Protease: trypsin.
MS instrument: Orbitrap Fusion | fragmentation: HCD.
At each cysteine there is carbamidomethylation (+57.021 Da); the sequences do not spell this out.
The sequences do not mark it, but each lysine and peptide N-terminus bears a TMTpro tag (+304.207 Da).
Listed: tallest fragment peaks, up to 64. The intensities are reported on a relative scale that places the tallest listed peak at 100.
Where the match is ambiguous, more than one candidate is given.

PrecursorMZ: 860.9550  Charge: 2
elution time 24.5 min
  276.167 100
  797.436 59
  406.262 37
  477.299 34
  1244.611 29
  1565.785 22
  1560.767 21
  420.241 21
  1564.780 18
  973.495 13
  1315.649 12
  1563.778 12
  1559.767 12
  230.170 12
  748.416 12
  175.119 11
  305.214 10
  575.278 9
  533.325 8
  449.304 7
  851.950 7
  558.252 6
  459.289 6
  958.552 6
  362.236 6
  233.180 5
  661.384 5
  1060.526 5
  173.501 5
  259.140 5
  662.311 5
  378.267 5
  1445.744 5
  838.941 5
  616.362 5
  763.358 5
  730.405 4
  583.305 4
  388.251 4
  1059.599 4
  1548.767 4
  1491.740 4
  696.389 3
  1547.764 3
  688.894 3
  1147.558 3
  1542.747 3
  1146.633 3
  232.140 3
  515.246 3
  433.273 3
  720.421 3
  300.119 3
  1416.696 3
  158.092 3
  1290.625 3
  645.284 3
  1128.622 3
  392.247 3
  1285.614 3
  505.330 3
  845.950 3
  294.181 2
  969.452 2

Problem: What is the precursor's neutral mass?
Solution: The value is 1719.895 Da, the product of (m/z − 1.00728) and 2.

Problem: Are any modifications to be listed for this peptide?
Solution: No modification to report.

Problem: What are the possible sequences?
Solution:
1) TAPSSPLTSPSDTR (0.99)

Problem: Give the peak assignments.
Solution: 175.119: y1+ +R | 276.167: y2+ +T | 575.278: y5+ +PSD | 662.311: y6+ +S | 763.358: y7+ +T | 973.495: y9+ +PL | 1060.526: y10+ +S | 1147.558: y11+ +S | 1244.611: y12+ +P | 1315.649: y13+ +A | 406.262: b1+ +T | 477.299: b2+ +A | 661.384: b4+ +PS | 748.416: b5+ +S | 958.552: b7+ +PL | 1059.599: b8+ +T | 1146.633: b9+ +S | 1445.744: b12+ +PSD | 158.092: y1-NH3+ | 259.140: y2-NH3+ | 558.252: y5-NH3+ | 645.284: y6-NH3+ | 459.289: b2-H2O+ | 730.405: b5-H2O+ | 1128.622: b9-H2O+ | 378.267: a1+ | 449.304: a2+ | 720.421: a5+ | 851.950: precursor-H2O++ | 300.119: int. PSD | 583.305: int. PSSPLT | 305.214: whole tag

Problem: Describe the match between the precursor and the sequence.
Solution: The calculated m/z equals 860.9555; accordingly, the error equals -0.5 ppm.

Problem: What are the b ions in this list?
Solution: b1, b2, b4, b5, b7, b8, b9 and b12.

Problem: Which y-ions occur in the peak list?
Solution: y1, y2, y5, y6, y7, y9, y10, y11, y12 and y13.